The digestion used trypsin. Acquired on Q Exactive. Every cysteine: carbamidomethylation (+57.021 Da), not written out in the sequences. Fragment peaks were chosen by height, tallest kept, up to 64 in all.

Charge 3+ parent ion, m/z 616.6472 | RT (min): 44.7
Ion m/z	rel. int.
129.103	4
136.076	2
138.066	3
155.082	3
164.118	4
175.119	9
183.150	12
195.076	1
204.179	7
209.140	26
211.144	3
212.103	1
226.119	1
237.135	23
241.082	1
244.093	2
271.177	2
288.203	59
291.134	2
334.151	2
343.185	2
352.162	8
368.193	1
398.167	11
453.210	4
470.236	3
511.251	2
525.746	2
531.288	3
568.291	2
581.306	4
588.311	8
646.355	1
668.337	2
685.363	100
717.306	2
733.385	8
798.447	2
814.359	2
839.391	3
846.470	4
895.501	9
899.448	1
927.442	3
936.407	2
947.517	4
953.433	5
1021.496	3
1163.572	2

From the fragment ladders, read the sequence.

Converting the precursor at m/z 616.6472 (3+) to neutral mass gives 1846.920 Da.

y ladder (C-terminus first), start = water + proton (19.018):
y1 175.119: +156.101 = R
y2 288.203: +113.084 = L/I
y 531.288: +243.085 = a gap (could be D + Q, or E + N, or G + W, in either order)
y 588.311: +57.023 = G
y 685.363: +97.052 = P
y 798.447: +113.084 = L/I
y 895.501: +97.054 = P
Delta mass, final y ion to intact peptide (MH+): 952.43 = a gap, left open

The b series is read from the N-terminus and starts from a proton (1.007):
b2 237.135: +236.128 = a gap (could be H + V, in either order)
b3 352.162: +115.027 = D
b4 453.210: +101.048 = T
b5 581.306: +128.096 = K
b7 839.391: +258.085 = a mass that would fit E + E
b8 953.433: +114.042 = N
b10 1163.572: +210.139 = a gap (could be L/I + P, in either order)

These steps get as far as [236.128]DTK[258.085]NPLPG[243.085]LR, leaving the gaps open. L stands for leucine or isoleucine, which have the same mass.

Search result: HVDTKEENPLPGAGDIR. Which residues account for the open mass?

236.128 Da is HV, whose residues add up to 236.127.
258.085 Da is EE, whose residues add up to 258.085.
243.085 Da is AGD, whose residues add up to 243.086.
The whole peptide comes to 1846.917 Da, against 1846.920 measured.

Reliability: 0.99
Explained peaks:
175.119 y1
288.203 y2
531.288 y5
588.311 y6
685.363 y7
343.185 y7(2+)
798.447 y8
895.501 y9
237.135 b2
352.162 b3
453.210 b4
581.306 b5
839.391 b7
953.433 b8
525.746 b9(2+)
1163.572 b10
271.177 y2-17
668.337 y7-17
334.151 b3-18
936.407 b8-17
209.140 a2
155.082 PG internal
183.150 PL-28 internal
211.144 PL internal
212.103 NP internal
226.119 PGA internal
244.093 EN internal
398.167 PGAGD internal
511.251 PGAGDI internal